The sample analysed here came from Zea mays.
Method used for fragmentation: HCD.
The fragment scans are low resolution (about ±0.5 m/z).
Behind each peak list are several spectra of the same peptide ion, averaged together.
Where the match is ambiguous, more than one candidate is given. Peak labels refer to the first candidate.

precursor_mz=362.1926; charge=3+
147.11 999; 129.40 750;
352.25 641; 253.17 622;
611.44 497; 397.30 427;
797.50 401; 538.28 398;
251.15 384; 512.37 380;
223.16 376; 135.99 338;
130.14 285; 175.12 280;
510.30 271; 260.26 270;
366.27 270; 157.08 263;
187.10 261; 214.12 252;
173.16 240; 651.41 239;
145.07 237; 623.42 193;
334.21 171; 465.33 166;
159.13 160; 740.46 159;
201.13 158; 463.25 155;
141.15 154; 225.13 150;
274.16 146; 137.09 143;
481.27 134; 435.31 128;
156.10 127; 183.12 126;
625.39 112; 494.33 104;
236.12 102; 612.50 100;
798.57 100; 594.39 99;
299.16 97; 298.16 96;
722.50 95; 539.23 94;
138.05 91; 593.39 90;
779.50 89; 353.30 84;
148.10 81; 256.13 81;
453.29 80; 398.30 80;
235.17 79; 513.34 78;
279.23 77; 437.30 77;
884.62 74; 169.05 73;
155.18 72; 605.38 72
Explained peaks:
ion	m/z
y1 +K	147.11
y2 +I	260.26
y3 +H	397.30
y4 +D	512.37
y5 +V	611.44
y6 +E	740.46
y7 +G	797.50
y8 +S	884.62
b2 +IS	201.13
y1-NH3	130.14
y4-H2O	494.33
y5-NH3	594.39
y6-H2O	722.50
y7-H2O	779.50
a2	173.16
y3 isotope	398.30
y4 isotope	513.34
y5 isotope	612.50
y7 isotope	798.57
Assignment: ISSGEVDHIK (0.99)
Modifications: none
Theoretical neutral mass: 1083.5560 Da
Residues whose order the peaks leave open: I1-S2